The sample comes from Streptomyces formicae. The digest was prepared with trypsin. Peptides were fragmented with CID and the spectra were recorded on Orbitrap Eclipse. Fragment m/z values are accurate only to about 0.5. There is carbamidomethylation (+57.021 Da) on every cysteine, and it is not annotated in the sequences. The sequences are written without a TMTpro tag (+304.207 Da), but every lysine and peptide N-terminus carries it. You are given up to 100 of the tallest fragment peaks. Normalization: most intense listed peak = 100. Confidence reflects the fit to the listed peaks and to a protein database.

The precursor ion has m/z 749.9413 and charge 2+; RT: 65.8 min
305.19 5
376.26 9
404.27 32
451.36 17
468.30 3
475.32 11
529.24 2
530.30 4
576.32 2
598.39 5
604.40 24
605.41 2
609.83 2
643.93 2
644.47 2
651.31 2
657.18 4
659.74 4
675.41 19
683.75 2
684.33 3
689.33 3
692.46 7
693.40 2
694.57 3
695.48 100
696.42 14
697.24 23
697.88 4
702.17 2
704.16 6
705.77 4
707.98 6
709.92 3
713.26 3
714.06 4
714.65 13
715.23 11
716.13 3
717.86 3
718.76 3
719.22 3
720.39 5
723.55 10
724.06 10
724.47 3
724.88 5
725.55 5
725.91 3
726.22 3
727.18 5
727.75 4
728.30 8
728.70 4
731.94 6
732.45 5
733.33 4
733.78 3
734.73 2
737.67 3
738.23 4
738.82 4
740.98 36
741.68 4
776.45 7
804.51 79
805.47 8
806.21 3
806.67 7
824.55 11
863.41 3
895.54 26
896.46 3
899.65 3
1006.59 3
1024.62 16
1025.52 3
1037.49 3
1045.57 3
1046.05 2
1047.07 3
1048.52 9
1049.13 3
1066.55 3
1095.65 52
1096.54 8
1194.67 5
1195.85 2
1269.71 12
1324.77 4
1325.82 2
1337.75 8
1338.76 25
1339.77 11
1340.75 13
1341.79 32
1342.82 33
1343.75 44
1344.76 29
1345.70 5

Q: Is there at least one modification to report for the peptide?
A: No, none.

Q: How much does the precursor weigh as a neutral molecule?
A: Evaluating 2 × (m/z − 1.00728) gives 1497.868 Da.

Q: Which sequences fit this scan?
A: VAEAEPFK
Probability correct: 0.99

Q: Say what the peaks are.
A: a1 at 376.26, b1 at 404.27, y1 at 451.36, b2 at 475.32, a3 at 576.32, y2 at 598.39, b3 at 604.40, b3 13C at 605.41, b4 at 675.41, y3 at 695.48, y3 13C at 696.42, prec-18^2+ at 740.98, a5 at 776.45, b5 at 804.51, b5 13C at 805.47, y4 at 824.55, y5 at 895.54, y5 13C at 896.46, y6-18 at 1006.59, y6 at 1024.62, y6 13C at 1025.52, b7 at 1048.52, y7 at 1095.65, y7 13C at 1096.54

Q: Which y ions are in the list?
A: y1, y2, y3, y4, y5, y6 and y7.

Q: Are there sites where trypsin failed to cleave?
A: No.